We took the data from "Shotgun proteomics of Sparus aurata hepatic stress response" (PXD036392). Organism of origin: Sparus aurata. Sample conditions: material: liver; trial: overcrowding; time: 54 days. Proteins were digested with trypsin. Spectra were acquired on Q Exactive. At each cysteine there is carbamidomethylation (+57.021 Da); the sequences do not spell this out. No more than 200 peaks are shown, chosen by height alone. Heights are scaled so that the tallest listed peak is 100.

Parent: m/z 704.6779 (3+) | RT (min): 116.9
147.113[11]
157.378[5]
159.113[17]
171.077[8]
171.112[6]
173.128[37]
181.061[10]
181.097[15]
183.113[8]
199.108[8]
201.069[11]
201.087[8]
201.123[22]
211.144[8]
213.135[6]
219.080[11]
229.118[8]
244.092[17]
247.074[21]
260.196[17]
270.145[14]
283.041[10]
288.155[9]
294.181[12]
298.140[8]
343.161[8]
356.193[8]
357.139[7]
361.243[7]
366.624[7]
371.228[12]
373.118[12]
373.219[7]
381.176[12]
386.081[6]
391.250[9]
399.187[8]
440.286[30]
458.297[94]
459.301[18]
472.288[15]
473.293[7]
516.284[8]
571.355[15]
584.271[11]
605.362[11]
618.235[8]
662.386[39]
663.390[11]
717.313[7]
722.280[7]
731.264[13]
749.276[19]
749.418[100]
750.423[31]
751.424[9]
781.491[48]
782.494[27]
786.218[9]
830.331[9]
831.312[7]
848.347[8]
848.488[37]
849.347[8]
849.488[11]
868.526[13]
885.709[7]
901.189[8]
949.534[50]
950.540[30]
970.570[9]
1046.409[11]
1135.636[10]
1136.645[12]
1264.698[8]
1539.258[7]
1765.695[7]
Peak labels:
- y1, 147.113
- PT-CO internal, 171.112
- VT-CO internal, 173.128
- PT-H2O internal, 181.097
- VT-H2O internal, 183.113
- PT internal, 199.108
- VT internal, 201.123
- a2, 219.080
- EV internal, 229.118
- NE internal, 244.092
- b2, 247.074
- y2, 260.196
- SVT-H2O internal, 270.145
- SVT internal, 288.155
- y5-H2O 2+, 294.181
- NEV internal, 343.161
- y3, 361.243
- y4-H2O, 440.286
- y4, 458.297
- y4 isotope, 459.301
- y5, 605.362
- y6, 662.386
- y6 isotope, 663.390
- b7-H2O, 731.264
- b7, 749.276
- y7, 749.418
- y7 isotope, 750.423
- y7 2nd isotope, 751.424
- b8-H2O, 830.331
- b8-NH3, 831.312
- b8, 848.347
- y8, 848.488
- b8 isotope, 849.347
- y8 isotope, 849.488
- y9, 949.534
- y9 isotope, 950.540
- b10-H2O, 1046.409
- y11, 1135.636
- y11 isotope, 1136.645
Hits:
  MDSTANEVESVTVSGFPTLK (secure, 99%)
Calculated mass: 2111.0093 Da
Bonds covered: 13 of 19
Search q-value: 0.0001
Source protein: Protein disulfide-isomerase (LOC115582785, A0A671XCS0)
Measured neutral mass: 2111.012 Da